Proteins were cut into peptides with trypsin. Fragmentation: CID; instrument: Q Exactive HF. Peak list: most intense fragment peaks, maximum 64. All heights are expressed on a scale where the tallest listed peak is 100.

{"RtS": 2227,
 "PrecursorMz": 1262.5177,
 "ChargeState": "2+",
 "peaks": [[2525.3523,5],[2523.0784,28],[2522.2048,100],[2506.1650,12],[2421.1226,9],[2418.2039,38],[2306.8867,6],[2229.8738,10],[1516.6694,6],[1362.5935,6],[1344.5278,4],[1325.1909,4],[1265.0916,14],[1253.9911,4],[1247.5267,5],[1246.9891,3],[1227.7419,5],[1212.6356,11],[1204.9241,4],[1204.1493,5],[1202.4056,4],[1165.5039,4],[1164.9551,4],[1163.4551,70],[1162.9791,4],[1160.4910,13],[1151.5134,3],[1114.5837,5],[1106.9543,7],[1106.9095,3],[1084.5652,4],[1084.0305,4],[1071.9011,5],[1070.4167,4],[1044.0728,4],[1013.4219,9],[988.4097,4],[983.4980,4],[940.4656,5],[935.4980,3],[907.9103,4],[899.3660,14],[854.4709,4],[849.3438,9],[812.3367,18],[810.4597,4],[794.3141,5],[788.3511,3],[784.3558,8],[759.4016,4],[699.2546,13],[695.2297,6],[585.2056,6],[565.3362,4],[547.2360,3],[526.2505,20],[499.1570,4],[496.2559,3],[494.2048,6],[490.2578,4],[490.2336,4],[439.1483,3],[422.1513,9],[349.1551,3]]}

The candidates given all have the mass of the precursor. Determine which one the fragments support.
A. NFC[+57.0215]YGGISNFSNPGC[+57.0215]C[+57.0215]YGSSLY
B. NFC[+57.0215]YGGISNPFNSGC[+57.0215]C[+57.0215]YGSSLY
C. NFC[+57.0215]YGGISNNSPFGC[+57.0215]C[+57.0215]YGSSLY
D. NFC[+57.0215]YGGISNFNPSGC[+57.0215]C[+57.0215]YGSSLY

Candidate A. Number of matched b and y ions: 12 for A, 9 for B, 9 for C and 10 for D.

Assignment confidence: 0.99
Fragment annotation:
422.15  b3
526.25  y5
585.21  b4
695.23  int PGC[+57.0215]C[+57.0215]YG
699.25  b6
794.31  b7-H2O
812.34  b7
849.34  y7
899.37  b8
1013.42  b9
1160.49  b10
1163.46  y10
1247.53  b11
1253.99  precursor-NH3^2
1344.53  b12-NH3
2229.87  b20